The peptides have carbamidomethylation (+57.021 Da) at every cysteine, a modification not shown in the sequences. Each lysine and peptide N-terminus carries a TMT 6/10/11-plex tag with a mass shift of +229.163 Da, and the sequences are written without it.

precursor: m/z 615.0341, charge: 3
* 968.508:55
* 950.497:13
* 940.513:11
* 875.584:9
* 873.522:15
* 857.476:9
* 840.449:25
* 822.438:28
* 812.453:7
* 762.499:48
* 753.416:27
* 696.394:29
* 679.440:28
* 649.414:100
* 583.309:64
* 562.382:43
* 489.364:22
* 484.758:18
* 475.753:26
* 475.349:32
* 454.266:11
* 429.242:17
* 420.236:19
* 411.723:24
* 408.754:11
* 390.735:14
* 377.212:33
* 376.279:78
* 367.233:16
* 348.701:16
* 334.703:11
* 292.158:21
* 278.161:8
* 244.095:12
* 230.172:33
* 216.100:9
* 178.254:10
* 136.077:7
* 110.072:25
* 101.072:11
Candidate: HSEIGSQILSSVK
Conf.: 99%
Molecular formula: C75[13C]8H141N19[15N]2O25; Theoretical neutral mass: 1842.0617 Da; Precursor mass error: +10.2 ppm; Matched intensity: 82%; Protein match: Metal dependent phosphohydrolase (Dhaf_2111, B8FS09); Protein's organism: Desulfitobacterium hafniense; Neutral mass: 1842.080 Da
Fragment assignments:
* 968.508:55 b7
* 950.497:13 b7-H2O
* 940.513:11 a7
* 875.584:9 y6
* 873.522:15 n/a
* 857.476:9 n/a
* 840.449:25 b6
* 822.438:28 b6-H2O
* 812.453:7 a6
* 762.499:48 y5
* 753.416:27 b5
* 696.394:29 b4
* 679.440:28 n/a
* 649.414:100 y4
* 583.309:64 b3
* 562.382:43 y3
* 489.364:22 n/a
* 484.758:18 b7++
* 475.753:26 b7-H2O++
* 475.349:32 y2
* 454.266:11 b2
* 429.242:17 n/a
* 420.236:19 n/a
* 411.723:24 b6-H2O++
* 408.754:11 n/a
* 390.735:14 n/a
* 377.212:33 b5++
* 376.279:78 y1
* 367.233:16 b1
* 348.701:16 b4++
* 334.703:11 n/a
* 292.158:21 b3++
* 278.161:8 n/a
* 244.095:12 n/a
* 230.172:33 cleaved tag
* 216.100:9 int(SQ)
* 178.254:10 n/a
* 136.077:7 n/a
* 110.072:25 immonium H
* 101.072:11 immonium Q

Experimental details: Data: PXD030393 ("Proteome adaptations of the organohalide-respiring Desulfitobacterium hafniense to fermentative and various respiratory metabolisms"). Sample origin: Desulfitobacterium hafniense DCB-2. Experimental condition: strain: DCB-2; material: cells; extract: OFF-Gel peptide fraction; fraction: 09. Digestion of the proteins employed trypsin. Recorded with HCD fragmentation (instrument: Orbitrap Fusion Lumos).